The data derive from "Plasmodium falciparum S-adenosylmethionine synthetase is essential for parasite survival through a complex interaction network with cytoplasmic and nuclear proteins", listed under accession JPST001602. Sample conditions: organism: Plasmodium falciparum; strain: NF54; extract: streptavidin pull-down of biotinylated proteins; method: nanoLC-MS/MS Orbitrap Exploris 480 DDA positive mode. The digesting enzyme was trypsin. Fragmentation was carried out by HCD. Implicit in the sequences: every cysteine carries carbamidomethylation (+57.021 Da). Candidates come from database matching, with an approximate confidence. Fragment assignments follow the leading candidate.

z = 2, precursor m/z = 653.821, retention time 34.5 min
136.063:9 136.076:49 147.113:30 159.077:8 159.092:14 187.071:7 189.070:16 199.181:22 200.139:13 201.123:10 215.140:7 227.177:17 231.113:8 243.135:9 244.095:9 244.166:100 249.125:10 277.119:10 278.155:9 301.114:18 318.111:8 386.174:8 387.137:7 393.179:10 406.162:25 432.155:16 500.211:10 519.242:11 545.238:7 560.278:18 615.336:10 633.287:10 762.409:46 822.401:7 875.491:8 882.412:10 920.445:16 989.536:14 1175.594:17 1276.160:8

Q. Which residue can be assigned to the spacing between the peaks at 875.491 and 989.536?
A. Observed difference: 114.045. Matching residue: asparagine (N). Residue mass: 114.043.

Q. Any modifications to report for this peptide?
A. No modifications to list.

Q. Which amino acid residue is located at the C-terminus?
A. K, that is, lysine.

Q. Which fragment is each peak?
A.
- 147.11: y1
- 159.08: GE-CO internal
- 187.07: GE internal
- 189.07: b2
- 215.14: EI-CO internal
- 243.14: EI internal
- 244.10: EN internal
- 244.17: y2
- 249.13: FE-CO internal
- 277.12: FE internal
- 301.11: GEN internal
- 318.11: b3
- 406.16: FEE internal
- 432.16: b4
- 545.24: b5
- 615.34: y5
- 762.41: y6
- 875.49: y7
- 989.54: y8
- 1175.59: y10

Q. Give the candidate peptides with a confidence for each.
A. MGENIFEEIPK
Confidence: 0.99